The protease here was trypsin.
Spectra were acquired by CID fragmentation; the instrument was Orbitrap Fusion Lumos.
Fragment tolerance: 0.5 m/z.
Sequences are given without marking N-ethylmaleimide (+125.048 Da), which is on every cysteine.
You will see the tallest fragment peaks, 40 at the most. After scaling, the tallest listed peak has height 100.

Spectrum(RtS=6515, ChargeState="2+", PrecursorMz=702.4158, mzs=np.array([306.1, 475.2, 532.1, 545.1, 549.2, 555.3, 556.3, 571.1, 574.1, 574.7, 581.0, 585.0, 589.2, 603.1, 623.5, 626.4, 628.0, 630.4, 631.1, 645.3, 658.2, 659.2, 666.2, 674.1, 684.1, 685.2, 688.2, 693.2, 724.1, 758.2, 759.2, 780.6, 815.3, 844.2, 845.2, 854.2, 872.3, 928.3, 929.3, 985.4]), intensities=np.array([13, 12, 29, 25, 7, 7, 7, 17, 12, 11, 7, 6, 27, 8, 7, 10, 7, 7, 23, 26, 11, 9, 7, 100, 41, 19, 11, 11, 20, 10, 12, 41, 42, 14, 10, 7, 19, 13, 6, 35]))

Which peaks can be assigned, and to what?
y(5) (475.2), y(6) +G (532.1), y(7) +I (645.3), y(8) +L (758.2), y(9) +G (815.3), y(10) +L (928.3), y(11) +G (985.4), y(13)^2 +FI (623.5), b(3) +TGF (306.1), b(6) +IGL (589.2), b(8) +GL (759.2), b(9) +I (872.3), b(6)-H2O (571.1), b(9)-H2O (854.2), precursor-H2O^2 (693.2)

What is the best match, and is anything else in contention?
TGFIGLGLIGGSIAK
Conf.: 99%

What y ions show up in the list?
y5, y6, y7, y8, y9, y10, y11 and y13.